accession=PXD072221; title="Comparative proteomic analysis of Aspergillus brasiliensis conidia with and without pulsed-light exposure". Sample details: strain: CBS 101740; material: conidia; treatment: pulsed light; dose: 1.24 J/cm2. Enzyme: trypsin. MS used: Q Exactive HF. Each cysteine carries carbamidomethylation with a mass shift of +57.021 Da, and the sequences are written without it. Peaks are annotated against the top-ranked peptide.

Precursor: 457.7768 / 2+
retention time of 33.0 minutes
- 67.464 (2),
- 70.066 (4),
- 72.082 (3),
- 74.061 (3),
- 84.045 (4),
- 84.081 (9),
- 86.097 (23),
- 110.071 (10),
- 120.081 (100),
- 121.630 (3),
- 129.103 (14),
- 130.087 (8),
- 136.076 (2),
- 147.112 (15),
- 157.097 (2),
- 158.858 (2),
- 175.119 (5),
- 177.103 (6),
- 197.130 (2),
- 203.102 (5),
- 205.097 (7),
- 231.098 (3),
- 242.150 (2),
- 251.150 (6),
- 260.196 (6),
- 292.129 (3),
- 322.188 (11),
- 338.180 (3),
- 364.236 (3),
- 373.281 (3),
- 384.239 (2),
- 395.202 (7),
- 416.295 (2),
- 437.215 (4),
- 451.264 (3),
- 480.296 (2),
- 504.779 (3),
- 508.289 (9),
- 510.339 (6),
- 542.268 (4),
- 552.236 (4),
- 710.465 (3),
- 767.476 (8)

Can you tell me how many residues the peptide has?
The peptide has 8 residues.

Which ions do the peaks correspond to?
84.081 Imm-K-NH3
86.097 Imm-L/I
110.071 Imm-H
120.081 Imm-F
129.103 y1-H2O
130.087 y1-NH3
147.112 y1
177.103 a2
205.097 b2
251.150 IH internal
260.196 y2
292.129 b3
338.180 SIH internal
364.236 IHI internal
373.281 y3
384.239 y7²⁺
395.202 GSIH internal
451.264 SIHI internal
510.339 y4
542.268 b5
767.476 y7

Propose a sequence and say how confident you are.
FGSIHILK
P(correct): 0.99

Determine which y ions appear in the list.
y1, y2, y3, y4 and y7.

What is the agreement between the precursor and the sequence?
Theory gives m/z 457.7765; the error is then +0.6 ppm.

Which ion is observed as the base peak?
The peak at m/z 120.081 is Imm-F: the immonium ion of phenylalanine.